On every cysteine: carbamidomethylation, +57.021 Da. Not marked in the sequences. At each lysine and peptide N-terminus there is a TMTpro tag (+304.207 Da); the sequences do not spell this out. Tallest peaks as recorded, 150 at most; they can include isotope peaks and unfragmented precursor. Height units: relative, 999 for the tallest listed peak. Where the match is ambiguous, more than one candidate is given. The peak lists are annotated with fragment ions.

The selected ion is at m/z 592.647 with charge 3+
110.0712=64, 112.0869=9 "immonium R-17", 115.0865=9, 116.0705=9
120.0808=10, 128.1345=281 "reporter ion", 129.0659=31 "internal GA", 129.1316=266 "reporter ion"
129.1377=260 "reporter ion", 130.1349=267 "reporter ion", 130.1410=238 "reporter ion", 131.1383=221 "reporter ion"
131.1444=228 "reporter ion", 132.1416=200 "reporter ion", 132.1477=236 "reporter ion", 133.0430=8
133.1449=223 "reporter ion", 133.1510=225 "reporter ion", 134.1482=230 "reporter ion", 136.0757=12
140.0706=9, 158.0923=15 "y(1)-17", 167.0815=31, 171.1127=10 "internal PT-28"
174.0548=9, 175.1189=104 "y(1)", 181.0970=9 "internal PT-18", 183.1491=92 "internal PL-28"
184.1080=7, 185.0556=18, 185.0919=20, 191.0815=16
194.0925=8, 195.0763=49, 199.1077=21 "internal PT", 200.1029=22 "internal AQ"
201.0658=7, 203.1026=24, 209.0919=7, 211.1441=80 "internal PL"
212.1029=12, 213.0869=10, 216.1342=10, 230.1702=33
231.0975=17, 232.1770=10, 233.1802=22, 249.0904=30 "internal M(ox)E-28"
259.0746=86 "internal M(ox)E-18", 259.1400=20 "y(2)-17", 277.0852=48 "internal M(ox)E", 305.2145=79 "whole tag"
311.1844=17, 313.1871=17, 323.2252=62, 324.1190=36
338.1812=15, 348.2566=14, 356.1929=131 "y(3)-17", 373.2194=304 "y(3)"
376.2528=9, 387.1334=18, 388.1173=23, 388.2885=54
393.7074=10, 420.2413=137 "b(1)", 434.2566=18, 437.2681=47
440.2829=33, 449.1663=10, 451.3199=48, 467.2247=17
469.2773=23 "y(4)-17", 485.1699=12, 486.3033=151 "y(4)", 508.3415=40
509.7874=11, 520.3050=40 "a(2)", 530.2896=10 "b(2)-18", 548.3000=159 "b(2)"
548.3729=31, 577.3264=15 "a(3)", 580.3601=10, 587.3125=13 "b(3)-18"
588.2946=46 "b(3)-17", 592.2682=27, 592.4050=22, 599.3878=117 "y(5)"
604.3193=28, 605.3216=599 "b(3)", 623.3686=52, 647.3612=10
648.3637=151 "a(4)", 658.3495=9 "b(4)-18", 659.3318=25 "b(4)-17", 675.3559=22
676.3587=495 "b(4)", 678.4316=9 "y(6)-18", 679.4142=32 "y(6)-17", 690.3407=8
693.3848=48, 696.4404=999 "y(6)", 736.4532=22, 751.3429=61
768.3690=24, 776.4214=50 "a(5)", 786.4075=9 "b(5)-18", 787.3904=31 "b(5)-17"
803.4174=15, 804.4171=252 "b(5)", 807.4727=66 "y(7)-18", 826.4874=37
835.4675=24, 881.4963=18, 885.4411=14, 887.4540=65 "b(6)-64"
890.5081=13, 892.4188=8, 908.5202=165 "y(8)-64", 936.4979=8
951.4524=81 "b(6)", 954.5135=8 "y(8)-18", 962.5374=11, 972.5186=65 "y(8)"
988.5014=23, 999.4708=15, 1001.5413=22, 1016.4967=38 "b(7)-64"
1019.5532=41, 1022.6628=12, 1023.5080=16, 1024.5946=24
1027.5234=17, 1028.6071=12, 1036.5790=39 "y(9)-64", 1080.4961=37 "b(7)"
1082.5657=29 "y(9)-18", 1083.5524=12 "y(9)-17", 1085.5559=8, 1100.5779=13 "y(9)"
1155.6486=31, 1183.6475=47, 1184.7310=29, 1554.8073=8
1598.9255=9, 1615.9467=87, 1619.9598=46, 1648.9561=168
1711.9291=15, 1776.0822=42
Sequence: DQGAQM(ox)EPLLPTR (almost certain, 99%)
PTMs: oxidation on M6
Molecular formula: C69[13C]7H127N19[15N]2O25S
Calculated monoisotopic mass: 1774.9208 Da
Matched intensity: 79%
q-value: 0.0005
Protein: Sodium-driven chloride bicarbonate exchanger (Slc4a10, Q80ZA5)
Protein positions: 5-17
Observed mass: 1774.919 Da

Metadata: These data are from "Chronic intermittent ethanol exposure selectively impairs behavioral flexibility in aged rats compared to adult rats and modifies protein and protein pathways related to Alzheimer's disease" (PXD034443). Sample origin: Rattus norvegicus. Conditions of this sample: material: hippocampus; time: aged (70 weeks old at start); tmt mix: ethanol gavage and water gavage rats; fraction: 14. Protein digestion was performed with trypsin. Analysis was carried out on Q Exactive HF.